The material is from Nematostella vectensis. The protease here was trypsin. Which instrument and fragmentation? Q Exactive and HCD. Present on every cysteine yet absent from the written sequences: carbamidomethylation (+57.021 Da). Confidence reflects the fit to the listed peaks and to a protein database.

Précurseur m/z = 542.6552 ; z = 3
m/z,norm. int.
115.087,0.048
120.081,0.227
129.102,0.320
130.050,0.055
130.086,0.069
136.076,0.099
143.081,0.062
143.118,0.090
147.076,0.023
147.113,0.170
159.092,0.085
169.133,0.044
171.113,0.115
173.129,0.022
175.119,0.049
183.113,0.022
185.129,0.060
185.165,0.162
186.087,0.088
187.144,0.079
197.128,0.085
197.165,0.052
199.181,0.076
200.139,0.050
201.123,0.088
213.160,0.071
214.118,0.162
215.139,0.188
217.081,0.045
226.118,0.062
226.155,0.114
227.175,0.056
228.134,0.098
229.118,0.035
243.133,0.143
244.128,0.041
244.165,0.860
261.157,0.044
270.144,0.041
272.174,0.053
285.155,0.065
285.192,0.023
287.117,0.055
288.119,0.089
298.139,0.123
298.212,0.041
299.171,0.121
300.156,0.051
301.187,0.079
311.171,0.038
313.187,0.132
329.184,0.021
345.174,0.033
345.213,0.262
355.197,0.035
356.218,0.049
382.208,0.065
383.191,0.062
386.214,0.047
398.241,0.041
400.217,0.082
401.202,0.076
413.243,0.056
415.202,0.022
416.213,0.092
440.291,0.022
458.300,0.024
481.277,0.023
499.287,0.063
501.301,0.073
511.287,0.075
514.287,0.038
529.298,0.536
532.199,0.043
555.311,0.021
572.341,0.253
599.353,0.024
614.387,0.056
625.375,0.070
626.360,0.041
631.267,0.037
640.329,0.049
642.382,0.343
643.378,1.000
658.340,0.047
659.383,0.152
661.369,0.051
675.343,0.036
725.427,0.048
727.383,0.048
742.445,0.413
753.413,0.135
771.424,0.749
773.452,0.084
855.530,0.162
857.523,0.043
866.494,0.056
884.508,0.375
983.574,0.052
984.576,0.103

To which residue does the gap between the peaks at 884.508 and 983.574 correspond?
Here the gap is 99.066, a match for valine (V) with its residue mass of 99.068.

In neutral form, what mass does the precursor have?
1624.944 Da [(m/z − 1.00728) × 3].

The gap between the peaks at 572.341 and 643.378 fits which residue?
With a residue mass of 71.037, alanine (A) matches the gap of 71.037.

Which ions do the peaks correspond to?
129.102 y1-H2O
130.086 y1-NH3
143.118 VA-CO internal
147.113 y1
171.113 VA internal
185.129 AL internal
185.165 LV-CO internal
186.087 AN internal
187.144 LT-CO internal
197.128 LT-H2O internal
199.181 LI-CO internal
200.139 NL-CO internal
213.160 LV internal
215.139 LT internal
217.081 TD internal
226.155 y2-H2O
227.175 LI internal
228.134 NL internal
243.133 IE internal
244.165 y2
285.155 VAN internal
288.119 TDA internal
298.212 ALI internal
299.171 ANL internal
300.156 DAL internal
311.171 NLT-H2O internal
329.184 NLT internal
345.174 b3
345.213 y3
356.218 LIE internal
386.214 b7++
398.241 LVAN internal
400.217 ANLT internal
401.202 TDAL internal
416.213 b4
440.291 y4-H2O
458.300 y4
501.301 a5
511.287 b5-H2O
529.298 b5
555.311 y5-NH3
572.341 y5
614.387 a6
642.382 b6
643.378 y6
742.445 y7
753.413 b7-H2O
771.424 b7
855.530 y8
866.494 b8-H2O
884.508 b8
983.574 b9
984.576 y9

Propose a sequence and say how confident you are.
* KTDALIELVANLTPK (99%)

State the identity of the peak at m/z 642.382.
m/z 642.382 = b6; the first 6 residues (KTDALI), charge 1+.

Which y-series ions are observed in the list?
y1, y2, y3, y4, y5, y6, y7, y8 and y9.

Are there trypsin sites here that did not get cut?
1 missed, following K1.

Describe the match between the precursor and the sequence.
Since the calculated m/z is 542.6539, the error works out to +2.3 ppm.